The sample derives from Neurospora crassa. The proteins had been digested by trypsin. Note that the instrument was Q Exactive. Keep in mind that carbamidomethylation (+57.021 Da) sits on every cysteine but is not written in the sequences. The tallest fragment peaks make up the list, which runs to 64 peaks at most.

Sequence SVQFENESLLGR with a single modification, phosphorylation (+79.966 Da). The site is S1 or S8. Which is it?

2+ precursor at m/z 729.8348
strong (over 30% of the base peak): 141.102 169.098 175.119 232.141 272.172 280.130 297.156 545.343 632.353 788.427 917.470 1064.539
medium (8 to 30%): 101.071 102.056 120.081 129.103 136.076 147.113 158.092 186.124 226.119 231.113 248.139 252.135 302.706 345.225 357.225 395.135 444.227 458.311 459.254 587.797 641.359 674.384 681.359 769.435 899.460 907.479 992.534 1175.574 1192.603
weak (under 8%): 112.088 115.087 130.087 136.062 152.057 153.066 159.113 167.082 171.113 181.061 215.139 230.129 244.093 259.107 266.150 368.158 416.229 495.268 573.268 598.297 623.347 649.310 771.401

S1 accounts for y7 at 788.427, y8 at 917.470 and y9 at 1064.539, which S8 cannot do. The modification is located at S1, i.e. S(ph)VQFENESLLGR.

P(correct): 0.99
Labelled peaks:
175.119 → y1
232.141 → y2
345.225 → y3
458.311 → y4
545.343 → y5
674.384 → y6
788.427 → y7
917.470 → y8
1064.539 → y9
1192.603 → y10
395.135 → b3
158.092 → y1-NH3
771.401 → y7-NH3
899.460 → y8-H2O
1175.574 → y10-NH3
587.797 → y10-H2O^2
169.098 → b2-H3PO4
297.156 → b3-H3PO4
444.227 → b4-H3PO4
573.268 → b5-H3PO4
171.113 → internal LG
244.093 → internal EN
101.071 → Q immonium
102.056 → E immonium
112.088 → R-NH3 immonium
120.081 → F immonium